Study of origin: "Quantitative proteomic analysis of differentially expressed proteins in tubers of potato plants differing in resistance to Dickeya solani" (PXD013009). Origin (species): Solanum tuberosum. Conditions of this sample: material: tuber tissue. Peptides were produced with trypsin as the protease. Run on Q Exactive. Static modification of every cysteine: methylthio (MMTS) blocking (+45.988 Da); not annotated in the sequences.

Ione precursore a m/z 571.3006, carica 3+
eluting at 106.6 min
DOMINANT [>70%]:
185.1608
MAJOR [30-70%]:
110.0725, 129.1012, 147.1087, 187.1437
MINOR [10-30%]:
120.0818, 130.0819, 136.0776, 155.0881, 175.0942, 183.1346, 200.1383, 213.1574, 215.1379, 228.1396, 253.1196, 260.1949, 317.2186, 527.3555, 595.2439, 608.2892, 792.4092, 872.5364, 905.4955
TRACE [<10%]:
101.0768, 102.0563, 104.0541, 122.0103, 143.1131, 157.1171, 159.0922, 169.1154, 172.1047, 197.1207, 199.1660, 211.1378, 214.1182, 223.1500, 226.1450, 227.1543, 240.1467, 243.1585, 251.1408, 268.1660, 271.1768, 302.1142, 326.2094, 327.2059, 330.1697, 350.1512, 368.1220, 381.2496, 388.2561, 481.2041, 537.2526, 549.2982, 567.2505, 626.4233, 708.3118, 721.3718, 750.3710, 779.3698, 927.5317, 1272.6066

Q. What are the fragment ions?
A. y1-H2O (129.1012) | imm. H (110.0725) | y8 (792.4092) | b2 (213.1574) | y9 (905.4955) | y3 (317.2186) | y2 (260.1949) | y6 (608.2892) | y7 (721.3718) | y5 (537.2526) | DDH internal (368.1220) | y4 (388.2561) | y14²⁺ (750.3710) | LDDH internal (481.2041) | b3 (327.2059) | y12 (1272.6066)

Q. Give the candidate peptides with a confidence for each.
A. IVNLDDHIALACAGLK
ID confidence: 0.99

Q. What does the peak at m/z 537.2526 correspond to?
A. The annotation at m/z 537.2526 is y5, which stands for the last 5 residues (CAGLK), charge 1+.